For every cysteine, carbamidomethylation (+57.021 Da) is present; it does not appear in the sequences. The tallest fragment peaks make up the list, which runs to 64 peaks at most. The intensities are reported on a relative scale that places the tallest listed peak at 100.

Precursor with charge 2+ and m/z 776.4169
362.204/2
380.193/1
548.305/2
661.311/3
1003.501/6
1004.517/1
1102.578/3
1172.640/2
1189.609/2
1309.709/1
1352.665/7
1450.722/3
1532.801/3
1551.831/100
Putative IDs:
1. IEHPGLSIGDTAK[+86.0368]K (20%)
2. IEHPGLSIGDTAKK[+86.0368] (15%)
3. something else (65%)
Observed mass: 1550.819 Da
Interpreted peaks (best match): y11 at 1172.640; y12 +H at 1309.709; b3 +IEH at 380.193; precursor at 1551.831

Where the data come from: Material from Mus musculus was analysed. Conditions of this sample: material: kidney. Protease for the digest: trypsin. The experiment used timsTOF Pro as its mass spectrometer. The software merged each recognised isotope cluster into one peak at charge 1.